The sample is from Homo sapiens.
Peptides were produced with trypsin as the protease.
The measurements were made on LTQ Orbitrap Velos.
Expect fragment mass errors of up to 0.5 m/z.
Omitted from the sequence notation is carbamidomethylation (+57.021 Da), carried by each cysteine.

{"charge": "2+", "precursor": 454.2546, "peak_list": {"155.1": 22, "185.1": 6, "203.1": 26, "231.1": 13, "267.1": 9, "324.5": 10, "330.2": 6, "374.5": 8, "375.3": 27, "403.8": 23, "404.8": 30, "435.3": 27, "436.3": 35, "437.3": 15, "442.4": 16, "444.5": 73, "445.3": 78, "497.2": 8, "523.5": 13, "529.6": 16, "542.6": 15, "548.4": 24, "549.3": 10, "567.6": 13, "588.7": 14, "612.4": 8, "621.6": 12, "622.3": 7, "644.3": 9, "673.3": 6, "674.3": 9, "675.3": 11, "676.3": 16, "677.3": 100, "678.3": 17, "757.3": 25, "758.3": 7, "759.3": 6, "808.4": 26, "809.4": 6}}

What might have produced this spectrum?
VMEHFIK(+4) (high, 99%)

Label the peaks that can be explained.
203.1: a2
231.1: b2
330.2: y5-H2O²⁺
404.8: y6²⁺
445.3: precursor-H2O²⁺
497.2: b4
548.4: y4
549.3: y4 isotope
644.3: b5
677.3: y5
678.3: y5 isotope
757.3: b6
758.3: b6 isotope
808.4: y6
809.4: y6 isotope

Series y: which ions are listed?
y4, y5 and y6.

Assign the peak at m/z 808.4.
m/z 808.4 corresponds to y6, i.e. the last 6 residues (MEHFIK), charge 1+.

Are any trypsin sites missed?
Missed sites: 0.